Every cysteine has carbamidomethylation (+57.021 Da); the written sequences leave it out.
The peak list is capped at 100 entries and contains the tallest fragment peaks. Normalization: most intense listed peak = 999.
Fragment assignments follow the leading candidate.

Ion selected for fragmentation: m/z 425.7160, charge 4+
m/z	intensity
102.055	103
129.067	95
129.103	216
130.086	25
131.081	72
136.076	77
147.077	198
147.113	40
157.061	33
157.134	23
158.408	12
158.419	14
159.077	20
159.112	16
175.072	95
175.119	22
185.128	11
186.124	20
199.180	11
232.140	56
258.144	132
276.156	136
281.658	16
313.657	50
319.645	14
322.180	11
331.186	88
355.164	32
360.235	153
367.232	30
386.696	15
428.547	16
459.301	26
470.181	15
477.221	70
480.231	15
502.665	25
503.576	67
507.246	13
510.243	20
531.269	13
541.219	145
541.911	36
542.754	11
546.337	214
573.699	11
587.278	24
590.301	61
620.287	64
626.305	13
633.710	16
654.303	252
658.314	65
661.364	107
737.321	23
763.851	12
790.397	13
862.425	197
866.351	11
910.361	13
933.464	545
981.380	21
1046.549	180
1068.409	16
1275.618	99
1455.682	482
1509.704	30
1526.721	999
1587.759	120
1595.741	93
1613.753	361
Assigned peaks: imm. E (102.055), y(1)-H2O (129.103), y(1)-NH3 (130.086), y(1) (147.113), y(2)-H2O (258.144), y(2) (276.156), b(5) (470.181), b(6)-CH4SO (477.221), b(6) (541.219), b(7)-CH4SO (590.301), y(6) (620.287), a(7) (626.305), b(7) (654.303), y(9) (862.425), y(10) (933.464), y(11) (1046.549)
Ranked matches: {"M[+15.9949]GHAGAIIAGGKGTADEK": "90%"}
Modified residues: oxidation on M1
Molecular formula: C70H118N22O25S
Mass error: -0.6 ppm
Cleavages seen: 8 of 17
Protein's organism: Escherichia coli

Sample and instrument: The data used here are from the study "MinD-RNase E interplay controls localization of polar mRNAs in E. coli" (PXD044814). In terms of species, the sample is from Escherichia coli. Recorded for this sample: strain: chi1488 (minicell-producing); material: minicells (cell poles); extract: anti-GFP pull-down of MS2-GFP-bound RNA, on-bead tryptic digest. Proteolytic enzyme: trypsin. The data come from Q Exactive Plus. Where isotope peaks gave a fragment's charge, it was converted to its singly charged m/z.